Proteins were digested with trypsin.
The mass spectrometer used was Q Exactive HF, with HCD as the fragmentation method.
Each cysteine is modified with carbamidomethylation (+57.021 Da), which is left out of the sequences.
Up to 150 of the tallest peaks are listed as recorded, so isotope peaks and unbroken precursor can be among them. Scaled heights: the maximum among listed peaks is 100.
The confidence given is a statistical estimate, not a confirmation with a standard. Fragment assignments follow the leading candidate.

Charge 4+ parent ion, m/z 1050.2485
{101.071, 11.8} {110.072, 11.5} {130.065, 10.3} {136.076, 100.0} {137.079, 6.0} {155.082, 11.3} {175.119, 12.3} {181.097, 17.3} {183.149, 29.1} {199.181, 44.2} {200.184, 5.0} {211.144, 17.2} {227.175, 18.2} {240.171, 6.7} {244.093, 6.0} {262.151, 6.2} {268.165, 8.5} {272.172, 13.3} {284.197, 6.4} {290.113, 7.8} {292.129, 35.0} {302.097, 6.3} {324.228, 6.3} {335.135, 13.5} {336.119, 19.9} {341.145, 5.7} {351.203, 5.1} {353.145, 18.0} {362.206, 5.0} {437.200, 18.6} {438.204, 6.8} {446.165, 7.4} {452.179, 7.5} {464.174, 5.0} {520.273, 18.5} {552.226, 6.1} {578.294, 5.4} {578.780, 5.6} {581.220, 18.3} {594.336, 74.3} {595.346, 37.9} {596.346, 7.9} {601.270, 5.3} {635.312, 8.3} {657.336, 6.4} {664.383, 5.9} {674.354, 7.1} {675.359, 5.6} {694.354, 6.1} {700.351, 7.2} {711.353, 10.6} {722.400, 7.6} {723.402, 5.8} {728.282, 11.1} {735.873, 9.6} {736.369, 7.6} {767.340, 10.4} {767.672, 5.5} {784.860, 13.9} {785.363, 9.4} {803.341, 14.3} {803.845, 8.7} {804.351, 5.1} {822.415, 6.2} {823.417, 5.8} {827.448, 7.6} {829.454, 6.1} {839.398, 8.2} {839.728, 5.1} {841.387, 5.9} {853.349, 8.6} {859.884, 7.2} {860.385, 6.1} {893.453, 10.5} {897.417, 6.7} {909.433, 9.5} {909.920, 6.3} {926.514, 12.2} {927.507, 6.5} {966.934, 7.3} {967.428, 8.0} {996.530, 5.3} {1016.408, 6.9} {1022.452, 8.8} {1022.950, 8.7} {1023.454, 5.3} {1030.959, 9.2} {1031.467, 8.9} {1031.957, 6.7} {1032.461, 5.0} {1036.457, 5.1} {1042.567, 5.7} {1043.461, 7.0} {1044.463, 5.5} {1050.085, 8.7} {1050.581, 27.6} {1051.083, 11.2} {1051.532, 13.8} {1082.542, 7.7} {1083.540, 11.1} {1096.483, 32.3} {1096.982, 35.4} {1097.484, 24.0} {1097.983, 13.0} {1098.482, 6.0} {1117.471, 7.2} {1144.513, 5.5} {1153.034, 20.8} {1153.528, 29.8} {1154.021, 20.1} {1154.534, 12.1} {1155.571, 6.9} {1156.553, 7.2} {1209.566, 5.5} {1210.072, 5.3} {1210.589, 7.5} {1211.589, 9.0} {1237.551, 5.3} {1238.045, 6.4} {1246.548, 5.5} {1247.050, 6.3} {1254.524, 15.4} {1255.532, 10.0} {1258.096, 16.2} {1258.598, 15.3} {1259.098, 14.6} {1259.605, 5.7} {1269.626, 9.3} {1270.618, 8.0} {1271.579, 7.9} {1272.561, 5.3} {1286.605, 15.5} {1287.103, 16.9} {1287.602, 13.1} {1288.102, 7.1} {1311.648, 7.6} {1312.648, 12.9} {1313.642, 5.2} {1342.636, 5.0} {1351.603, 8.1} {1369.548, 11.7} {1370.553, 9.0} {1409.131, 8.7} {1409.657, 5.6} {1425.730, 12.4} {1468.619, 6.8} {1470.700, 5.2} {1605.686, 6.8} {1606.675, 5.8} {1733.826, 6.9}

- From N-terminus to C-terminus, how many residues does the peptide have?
  It contains 37 residues.

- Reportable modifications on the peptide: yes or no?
  No, nothing to report.

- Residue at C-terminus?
  Arginine, written R.

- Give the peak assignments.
  136.08 -> immonium Y; 199.18 -> a2; 1096.98 -> y18++ isotope; 1096.48 -> y18++; 1153.53 -> y19++ isotope; 183.15 -> int. PI-CO; 1097.48 -> y18++ 2nd isotope; 1153.03 -> y19++; 1154.02 -> y19++ 2nd isotope; 437.20 -> y3; 227.18 -> b2; 211.14 -> int. PI; 1287.10 -> y22++ isotope; 1258.10 -> y21++; 1286.61 -> y22++; 1254.52 -> y10; 1258.60 -> y21++ isotope; 1259.10 -> y21++ 2nd isotope; 803.34 -> y13++; 1287.60 -> y22++ 2nd isotope; 1097.98 -> y18++ 3rd isotope; 175.12 -> y1; 926.51 -> b9; 101.07 -> immonium Q; 1369.55 -> y11; 110.07 -> immonium H; 155.08 -> int. GP; 1255.53 -> y10 isotope; 909.43 -> y15++; 1269.63 -> b12; 1030.96 -> y17++; 1370.55 -> y11 isotope; 1031.47 -> y17++ isotope; 1022.45 -> y17-NH3++; 1022.95 -> y17-NH3++ isotope; 803.85 -> y13++ isotope; 853.35 -> y7; 268.17 -> int. GPI; 635.31 -> b12++; 967.43 -> y16++ isotope; 827.45 -> b8; 966.93 -> y16++; 1117.47 -> y9; 859.88 -> y14++; 1288.10 -> y22++ 3rd isotope; 1155.57 -> b11; 1016.41 -> y8; 438.20 -> y3 isotope; 1468.62 -> y12; 1605.69 -> y13; 284.20 -> b3; 302.10 -> int. DEG; 324.23 -> int. PII; 552.23 -> y4; 860.39 -> y14++ isotope; 137.08 -> immonium Y isotope; 244.09 -> int. QD; 664.38 -> b7; 1259.61 -> y21++ 3rd isotope; 341.15 -> y5++; 1144.51 -> y19-NH3++; 1209.57 -> y20++; 578.29 -> b11++; 1210.07 -> y20++ isotope; 1023.45 -> y17-NH3++ 2nd isotope; 804.35 -> y13++ 2nd isotope; 200.18 -> a2 isotope

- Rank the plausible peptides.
  IIGATAHYVNDNLDEGPIIMQDVIHVDHTYTAEDMMR, very high

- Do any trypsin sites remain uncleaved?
  Missed sites: 0.